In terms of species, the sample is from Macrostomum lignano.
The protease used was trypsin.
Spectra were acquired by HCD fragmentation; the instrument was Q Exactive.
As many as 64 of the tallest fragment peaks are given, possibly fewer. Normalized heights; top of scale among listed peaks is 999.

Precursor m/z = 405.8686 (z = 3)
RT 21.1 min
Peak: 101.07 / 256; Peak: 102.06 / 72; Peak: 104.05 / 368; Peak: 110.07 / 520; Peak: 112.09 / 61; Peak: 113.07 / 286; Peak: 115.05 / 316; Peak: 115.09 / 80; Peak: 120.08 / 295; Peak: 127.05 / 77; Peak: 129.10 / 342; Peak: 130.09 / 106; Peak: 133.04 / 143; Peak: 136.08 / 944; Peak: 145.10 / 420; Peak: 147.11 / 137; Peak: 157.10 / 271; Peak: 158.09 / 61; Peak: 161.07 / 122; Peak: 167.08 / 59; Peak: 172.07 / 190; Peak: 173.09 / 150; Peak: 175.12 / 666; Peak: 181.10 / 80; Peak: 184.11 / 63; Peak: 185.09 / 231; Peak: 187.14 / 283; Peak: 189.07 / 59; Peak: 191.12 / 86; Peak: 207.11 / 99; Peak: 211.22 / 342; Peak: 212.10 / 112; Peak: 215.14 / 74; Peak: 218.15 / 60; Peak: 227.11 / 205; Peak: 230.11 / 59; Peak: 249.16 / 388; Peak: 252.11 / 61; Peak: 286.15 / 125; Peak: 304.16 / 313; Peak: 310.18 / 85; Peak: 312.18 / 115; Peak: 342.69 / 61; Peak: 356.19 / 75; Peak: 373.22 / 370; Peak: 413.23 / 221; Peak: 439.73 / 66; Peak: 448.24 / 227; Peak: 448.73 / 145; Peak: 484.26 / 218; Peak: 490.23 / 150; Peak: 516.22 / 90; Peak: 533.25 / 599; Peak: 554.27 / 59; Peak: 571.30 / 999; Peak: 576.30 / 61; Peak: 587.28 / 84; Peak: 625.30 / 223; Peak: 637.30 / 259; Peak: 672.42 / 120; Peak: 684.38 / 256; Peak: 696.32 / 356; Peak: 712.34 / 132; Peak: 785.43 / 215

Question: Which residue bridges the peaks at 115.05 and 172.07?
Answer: The gap comes to 57.02. The residue that fits is glycine (G), residue mass 57.02.

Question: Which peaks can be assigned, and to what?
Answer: Q immonium 101.07 | M immonium 104.05 | H immonium 110.07 | R-NH3 immonium 112.09 | b2 115.05 | y1-NH3 158.09 | b3 172.07 | y1 175.12 | y3++ 207.11 | y5++ 286.15 | y2 312.18 | y6++ 342.69 | y3 413.23 | y8-H2O++ 448.24 | y8-NH3++ 448.73 | y4 484.26 | y5-NH3 554.27 | y5 571.30 | y6 684.38 | y7 785.43

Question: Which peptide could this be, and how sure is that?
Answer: GGGMQTISATHR
Confidence: 0.99

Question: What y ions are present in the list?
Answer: y1, y2, y3, y4, y5, y6 and y7.

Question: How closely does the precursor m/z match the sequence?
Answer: m/z (calc) = 405.8681; error = +1.1 ppm.

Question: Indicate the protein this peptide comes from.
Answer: Paramyosin (A0A1I8H0I2), residues 688 to 699; the same sequence is also encoded elsewhere (other genes: 11).

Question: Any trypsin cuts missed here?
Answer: Missed sites: 0.